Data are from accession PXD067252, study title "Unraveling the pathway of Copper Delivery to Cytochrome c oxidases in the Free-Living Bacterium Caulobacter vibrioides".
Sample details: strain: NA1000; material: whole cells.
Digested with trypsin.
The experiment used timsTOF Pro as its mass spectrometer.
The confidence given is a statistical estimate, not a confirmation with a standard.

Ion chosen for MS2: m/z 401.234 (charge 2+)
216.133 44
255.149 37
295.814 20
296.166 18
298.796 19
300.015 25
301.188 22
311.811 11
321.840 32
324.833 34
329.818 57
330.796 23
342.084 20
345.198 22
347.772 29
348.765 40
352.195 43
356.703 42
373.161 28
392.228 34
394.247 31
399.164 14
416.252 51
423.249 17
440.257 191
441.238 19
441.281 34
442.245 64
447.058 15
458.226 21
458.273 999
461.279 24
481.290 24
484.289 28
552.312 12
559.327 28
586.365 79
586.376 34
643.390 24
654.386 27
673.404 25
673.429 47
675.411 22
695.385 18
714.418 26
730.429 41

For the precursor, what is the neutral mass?
800.453 Da, from (m/z − 1.00728) × 2.

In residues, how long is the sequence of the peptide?
Number of residues: 8.

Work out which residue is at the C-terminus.
Arginine (R).

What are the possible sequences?
AGSKPVSR
How sure: 0.99

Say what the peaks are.
216.13: int SK, 356.70: y(7)-H2O++, 392.23: precursor-H2O++, 440.26: y(4)-H2O, 441.24: b(5), 458.27: y(4), 586.37: y(5), 673.40: y(6), 730.43: y(7)

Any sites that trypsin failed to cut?
Missed sites: 0.

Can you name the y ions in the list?
y4, y5, y6 and y7.

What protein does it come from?
Two-component response regulator cenR (cenR, A0A0H3CEJ4), residues 170 to 177.

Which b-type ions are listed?
b5.